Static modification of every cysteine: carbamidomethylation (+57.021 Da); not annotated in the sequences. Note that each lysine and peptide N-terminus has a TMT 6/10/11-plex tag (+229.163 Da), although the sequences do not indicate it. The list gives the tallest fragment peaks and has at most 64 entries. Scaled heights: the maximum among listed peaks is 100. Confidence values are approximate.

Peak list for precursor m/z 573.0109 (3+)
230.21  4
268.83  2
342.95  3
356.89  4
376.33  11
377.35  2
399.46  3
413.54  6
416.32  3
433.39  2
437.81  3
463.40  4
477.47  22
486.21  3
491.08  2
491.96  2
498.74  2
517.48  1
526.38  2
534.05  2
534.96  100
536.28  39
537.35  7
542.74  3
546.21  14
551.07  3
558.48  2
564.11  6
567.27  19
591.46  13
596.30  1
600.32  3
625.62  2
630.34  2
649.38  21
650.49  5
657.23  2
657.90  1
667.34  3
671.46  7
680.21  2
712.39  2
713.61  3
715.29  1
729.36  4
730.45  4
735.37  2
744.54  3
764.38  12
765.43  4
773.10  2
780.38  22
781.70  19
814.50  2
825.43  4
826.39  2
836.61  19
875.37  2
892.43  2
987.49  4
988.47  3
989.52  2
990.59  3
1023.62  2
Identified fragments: y1 = 376.33, y2 = 536.28, y3 = 649.38, y4 = 764.38, y5 = 892.43, b5++ = 356.89, b7++ = 477.47, b8++ = 534.96, b9++ = 591.46, b10++ = 671.46, y6-H2O = 987.49, prec-H2O+++ = 567.27, y1 iso1 = 377.35, y2 iso1 = 537.35, y3 iso1 = 650.49, y4 iso1 = 765.43
Peptide call: GR(+28.03)GALLQDICK
Assignment confidence: moderate

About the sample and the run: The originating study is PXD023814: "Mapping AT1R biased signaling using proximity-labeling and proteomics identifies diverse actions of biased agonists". This sample is of Homo sapiens origin. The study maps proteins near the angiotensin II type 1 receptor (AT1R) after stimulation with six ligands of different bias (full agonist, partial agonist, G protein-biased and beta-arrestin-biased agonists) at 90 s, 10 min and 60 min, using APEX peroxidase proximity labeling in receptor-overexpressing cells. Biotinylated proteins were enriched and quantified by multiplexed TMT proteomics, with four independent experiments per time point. Conditions of this sample: material: cells (streptavidin-enriched proximity-labeled proteins); genotype: doxycycline-inducible AT1R-APEX overexpression; extract: biotin-streptavidin enrichment; method: TMT multiplexed labeling, Orbitrap. The proteins had been digested by trypsin. Dissociation method: CID. Fragment masses are of low resolution, good to about 0.5 m/z.